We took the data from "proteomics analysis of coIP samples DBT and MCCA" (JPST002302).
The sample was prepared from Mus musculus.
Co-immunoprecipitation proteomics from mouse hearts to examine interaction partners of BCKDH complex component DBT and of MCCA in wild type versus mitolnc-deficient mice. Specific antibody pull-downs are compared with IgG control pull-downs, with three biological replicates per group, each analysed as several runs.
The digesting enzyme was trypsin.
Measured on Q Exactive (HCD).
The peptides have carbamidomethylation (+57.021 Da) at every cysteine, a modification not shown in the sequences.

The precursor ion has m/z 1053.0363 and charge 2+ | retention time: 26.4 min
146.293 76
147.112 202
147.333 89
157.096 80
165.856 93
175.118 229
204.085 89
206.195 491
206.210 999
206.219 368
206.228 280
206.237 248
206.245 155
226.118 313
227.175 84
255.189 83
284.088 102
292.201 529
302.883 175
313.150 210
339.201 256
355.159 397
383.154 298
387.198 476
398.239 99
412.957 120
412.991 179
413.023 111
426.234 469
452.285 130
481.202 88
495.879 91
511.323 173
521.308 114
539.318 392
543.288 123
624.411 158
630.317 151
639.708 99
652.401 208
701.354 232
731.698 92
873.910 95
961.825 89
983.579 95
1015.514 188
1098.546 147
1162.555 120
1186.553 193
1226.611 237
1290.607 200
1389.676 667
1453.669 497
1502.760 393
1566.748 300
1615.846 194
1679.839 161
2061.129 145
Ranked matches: {"SPQLLIYQM[+15.9949]SNLASGVPDR": 0.50, "SPQLLLYQM[+15.9949]SNLASGVPDR": 0.50}
Leucine and isoleucine cannot be told apart here.
Neutral mass: 2104.058 Da
Peak assignments (first sequence): y(13)-CH4SO = 1389.676, y(13) = 1453.669, y(3) = 387.198, b(4) = 426.234, y(14)-CH4SO = 1502.760, b(5) = 539.318, y(14) = 1566.748, int(PQL) = 339.201, y(12)-CH4SO = 1226.611, y(7) = 701.354, y(1) = 175.118, b(3) = 313.150, b(6) = 652.401, y(12) = 1290.607, y(15)-CH4SO = 1615.846, y(10) = 1015.514, a(5) = 511.323, y(15) = 1679.839, a(6) = 624.411, y(6) = 630.317, y(11)-CH4SO = 1098.546, int(PQLL) = 452.285, y(5) = 543.288, y(11) = 1162.555, b(5)-H2O = 521.308, a(4) = 398.239, a(2) = 157.096